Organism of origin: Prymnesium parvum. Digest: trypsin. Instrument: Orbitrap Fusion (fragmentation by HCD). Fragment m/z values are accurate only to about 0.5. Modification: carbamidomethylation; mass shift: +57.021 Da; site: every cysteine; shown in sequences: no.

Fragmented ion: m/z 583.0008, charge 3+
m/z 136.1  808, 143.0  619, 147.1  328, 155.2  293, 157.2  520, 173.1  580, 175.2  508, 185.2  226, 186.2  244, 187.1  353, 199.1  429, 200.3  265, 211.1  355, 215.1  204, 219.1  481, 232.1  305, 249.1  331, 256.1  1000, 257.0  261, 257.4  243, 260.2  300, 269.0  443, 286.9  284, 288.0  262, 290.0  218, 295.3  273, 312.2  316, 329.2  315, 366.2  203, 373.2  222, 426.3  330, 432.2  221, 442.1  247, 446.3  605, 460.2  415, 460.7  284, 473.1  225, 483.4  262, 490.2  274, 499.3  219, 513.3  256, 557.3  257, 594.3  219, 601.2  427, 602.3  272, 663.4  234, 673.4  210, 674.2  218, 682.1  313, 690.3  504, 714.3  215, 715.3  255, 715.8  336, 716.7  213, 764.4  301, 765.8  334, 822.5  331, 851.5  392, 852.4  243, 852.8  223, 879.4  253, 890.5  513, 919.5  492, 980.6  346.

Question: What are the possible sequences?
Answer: AALLANTLQHLQAAVGR
Certainty: 0.99

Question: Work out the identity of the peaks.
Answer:
m/z 143.0: b_2
m/z 175.2: y_1
m/z 215.1: y_2-NH3
m/z 232.1: y_2
m/z 256.1: b_3
m/z 426.3: y_8 2+
m/z 473.1: y_5
m/z 490.2: y_9 2+
m/z 601.2: y_6
m/z 673.4: b_13 2+
m/z 690.3: y_13 2+
m/z 714.3: y_7
m/z 851.5: y_8
m/z 852.4: y_8 iso1

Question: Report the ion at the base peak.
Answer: At m/z 256.1 the ion is b_3, which denotes the first 3 residues (AAL), charge 1+.

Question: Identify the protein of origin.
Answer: WW domain-containing protein (AB1Y20_021507, A0AB34JIV3), residues 760 to 776.

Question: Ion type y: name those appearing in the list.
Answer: y1, y2, y5, y6, y7, y8, y9 and y13.